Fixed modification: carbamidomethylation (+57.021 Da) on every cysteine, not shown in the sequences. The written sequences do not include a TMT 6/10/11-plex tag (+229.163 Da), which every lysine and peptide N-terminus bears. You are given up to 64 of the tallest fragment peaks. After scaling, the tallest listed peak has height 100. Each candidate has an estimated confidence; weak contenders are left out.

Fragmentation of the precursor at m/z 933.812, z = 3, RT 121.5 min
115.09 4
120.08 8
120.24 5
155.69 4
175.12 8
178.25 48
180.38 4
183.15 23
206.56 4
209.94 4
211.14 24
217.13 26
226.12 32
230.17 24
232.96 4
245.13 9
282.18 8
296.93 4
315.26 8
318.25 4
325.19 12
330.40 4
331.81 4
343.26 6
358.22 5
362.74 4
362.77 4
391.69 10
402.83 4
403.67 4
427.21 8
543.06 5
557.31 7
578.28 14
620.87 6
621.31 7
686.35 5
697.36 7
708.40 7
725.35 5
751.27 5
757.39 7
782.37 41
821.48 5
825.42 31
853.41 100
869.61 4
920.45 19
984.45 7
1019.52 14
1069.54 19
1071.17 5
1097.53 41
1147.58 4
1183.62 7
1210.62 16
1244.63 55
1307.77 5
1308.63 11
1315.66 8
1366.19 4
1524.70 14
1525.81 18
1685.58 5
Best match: STCFGAPFLPLAPQVYAEM[+15.9949]LGER - 90%
Chemical formula: C124[13C]4H196N29[15N]O36S2
Cleavages seen: 10 of 22
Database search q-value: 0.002
Protein match: Phosphoenolpyruvate carboxykinase (ATP) (pckA, B8FZX0)
Residues: 377-399
Precursor neutral mass: 2798.414 Da
Cleavage: one end was not made by the enzyme
Residues whose order the peaks leave open: S1-C3, P7-F8, P10-A12, P13-V15, Y16-E18, M19-E22
Fragment annotation:
  120.08 immonium F
  175.12 y1+
  226.12 GAP internal
  230.17 whole tag
  282.18 PLA internal
  325.19 PQV internal
  358.22 PFL internal
  557.31 y5-CH4SO+
  578.28 b3+
  621.31 y5+
  686.35 y6-CH4SO+
  697.36 a4+
  725.35 b4+
  757.39 y7-CH4SO+
  782.37 b5+
  825.42 a6+
  853.41 b6+
  920.45 y8-CH4SO+
  984.45 y8+
  1019.52 y9-CH4SO+
  1069.54 a8+
  1097.53 b8+
  1147.58 y10-CH4SO+
  1210.62 b9+
  1244.63 y11-CH4SO+
  1308.63 y11+
  1315.66 y12-CH4SO+
  1525.81 y14-CH4SO+

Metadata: The sample was taken from Desulfitobacterium hafniense DCB-2. Experimental condition: strain: DCB-2; material: cells; extract: OFF-Gel peptide fraction; fraction: 02. Enzyme: trypsin. Mass spectrometer: Orbitrap Fusion Lumos. Fragmentation method: HCD.